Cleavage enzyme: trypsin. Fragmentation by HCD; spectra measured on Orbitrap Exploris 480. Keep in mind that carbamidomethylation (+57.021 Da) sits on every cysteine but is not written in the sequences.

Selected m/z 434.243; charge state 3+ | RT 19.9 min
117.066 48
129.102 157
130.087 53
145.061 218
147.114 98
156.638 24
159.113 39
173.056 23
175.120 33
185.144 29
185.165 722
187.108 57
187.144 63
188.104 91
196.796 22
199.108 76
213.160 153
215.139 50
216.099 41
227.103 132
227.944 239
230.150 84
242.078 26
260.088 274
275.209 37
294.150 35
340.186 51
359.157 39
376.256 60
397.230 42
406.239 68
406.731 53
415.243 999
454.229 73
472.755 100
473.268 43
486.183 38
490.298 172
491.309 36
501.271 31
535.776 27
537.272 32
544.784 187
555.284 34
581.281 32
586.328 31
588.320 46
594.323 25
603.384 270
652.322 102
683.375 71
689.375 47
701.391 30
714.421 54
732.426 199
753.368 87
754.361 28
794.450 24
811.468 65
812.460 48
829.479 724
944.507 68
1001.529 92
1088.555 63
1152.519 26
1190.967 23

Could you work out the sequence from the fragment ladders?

The precursor, m/z 434.243 with charge state 3+, has neutral mass 1299.707 Da.

Reading the y ions from the C-terminus, with water plus a proton (19.018) as the start:
y1 147.114: +128.096 = K
y2 275.209: +128.095 = K
y3 376.256: +101.047 = T
y4 490.298: +114.042 = N
y5 603.384: +113.086 = L/I
y6 732.426: +129.042 = E
y7 829.479: +97.053 = P
y8 944.507: +115.028 = D
y9 1001.529: +57.022 = G
y10 1088.555: +87.026 = S
From the final y ion to the whole peptide (MH+): 212.16 = a gap consistent with L/I + V

From these steps alone: <212.16>SGDPELNTKK. Read L as L or I.

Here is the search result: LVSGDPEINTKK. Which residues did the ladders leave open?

The gap of 212.16 is LV, calculated 212.152.
Calculated mass 1299.703 Da; observed 1299.707 Da.

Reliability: very strong, 99%
Fragment ions:
- y7(2+), 415.243
- y7, 829.479
- a2, 185.165
- internal SGD, 260.088
- y5, 603.384
- internal SG, 145.061
- y6, 732.426
- y10(2+), 544.784
- y4, 490.298
- y1-18, 129.102
- b2, 213.160
- internal PE, 227.103
- y8(2+), 472.755
- y1, 147.114
- y9, 1001.529
- internal NT-28, 188.104
- internal TK, 230.150
- internal PE-28, 199.108
- b5-18, 454.229
- internal PEINTK, 683.375
- y7-18(2+), 406.239
- y8, 944.507
- y7-18, 811.468
- y10, 1088.555
- y3, 376.256
- internal VS, 187.108
- y6-18, 714.421
- y7-17(2+), 406.731
- y1-17, 130.087
- internal PEI, 340.186
- internal SG-28, 117.066
- y7-17, 812.460
- y4-17, 473.268
- internal NT, 216.099
- internal VS-28, 159.113
- internal VSGD, 359.157
- y2, 275.209
- y9(2+), 501.271
- y10-18(2+), 535.776
- internal SGD-18, 242.078
- y11(2+), 594.323
- internal GD, 173.056